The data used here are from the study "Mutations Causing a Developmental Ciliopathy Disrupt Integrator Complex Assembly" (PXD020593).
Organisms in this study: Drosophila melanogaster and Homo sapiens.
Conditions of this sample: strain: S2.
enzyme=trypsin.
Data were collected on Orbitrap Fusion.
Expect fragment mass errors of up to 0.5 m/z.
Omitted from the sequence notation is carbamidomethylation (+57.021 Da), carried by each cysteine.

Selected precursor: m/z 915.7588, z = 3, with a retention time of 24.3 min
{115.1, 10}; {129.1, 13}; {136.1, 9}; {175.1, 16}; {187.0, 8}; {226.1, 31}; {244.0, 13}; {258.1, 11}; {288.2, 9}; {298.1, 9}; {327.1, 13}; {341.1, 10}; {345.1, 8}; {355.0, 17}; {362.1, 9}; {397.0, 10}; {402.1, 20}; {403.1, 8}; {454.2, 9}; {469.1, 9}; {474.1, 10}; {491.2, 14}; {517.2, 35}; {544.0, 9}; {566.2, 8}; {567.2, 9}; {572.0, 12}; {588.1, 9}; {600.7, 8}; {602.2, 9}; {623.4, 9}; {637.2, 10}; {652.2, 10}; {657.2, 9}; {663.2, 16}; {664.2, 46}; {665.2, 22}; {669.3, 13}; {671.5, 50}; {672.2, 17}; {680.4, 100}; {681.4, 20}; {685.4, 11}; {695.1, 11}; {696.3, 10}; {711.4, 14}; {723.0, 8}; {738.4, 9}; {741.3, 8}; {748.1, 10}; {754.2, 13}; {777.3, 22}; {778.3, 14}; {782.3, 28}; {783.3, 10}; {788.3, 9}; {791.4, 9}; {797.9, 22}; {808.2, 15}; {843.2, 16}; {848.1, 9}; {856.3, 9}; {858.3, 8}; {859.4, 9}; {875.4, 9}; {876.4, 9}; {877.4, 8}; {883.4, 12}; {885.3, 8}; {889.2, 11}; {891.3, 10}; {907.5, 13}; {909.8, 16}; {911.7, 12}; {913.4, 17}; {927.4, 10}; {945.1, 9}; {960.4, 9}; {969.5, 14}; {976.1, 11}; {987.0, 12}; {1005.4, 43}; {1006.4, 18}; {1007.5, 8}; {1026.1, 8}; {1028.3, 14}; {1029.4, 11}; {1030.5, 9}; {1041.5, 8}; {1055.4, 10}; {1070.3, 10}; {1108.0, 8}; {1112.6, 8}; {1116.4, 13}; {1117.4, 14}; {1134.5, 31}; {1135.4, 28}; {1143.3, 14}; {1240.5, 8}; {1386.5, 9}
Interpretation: RPAEQSIMDDENPQENNLFDNIR
Probability correct: 99%
Modifications: none
Elemental formula: C113H177N35O43S
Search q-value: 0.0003
From protein: Precocious dissociation of sisters 5, isoform A (pds5, A1Z8S6)
Taxon: Drosophila melanogaster
Measured neutral mass: 2744.255 Da
Assignments: y_1 at 175.1; y_2 at 288.2; y_3 at 402.1; y_4 at 517.2; y_5 at 664.2; y_6 at 777.3; y_7 at 891.3; y_8 at 1005.4; y_9 at 1134.5; y_11++ at 680.4; y_14++ at 859.4; b_4 at 454.2; b_6 at 669.3; b_7 at 782.3; b_8 at 913.4; b_9 at 1028.3; b_10 at 1143.3; b_11++ at 637.2; b_12 at 1386.5; b_18++ at 1041.5; y_9-NH3 at 1117.4; y_11-H2O++ at 671.5; b_6-NH3 at 652.2; a_2 at 226.1; a_8 at 885.3; precursor-H2O+++ at 909.8; y_5 13C at 665.2; y_6 13C at 778.3; b_7 13C at 783.3; y_8 13C at 1006.4; b_9 13C at 1029.4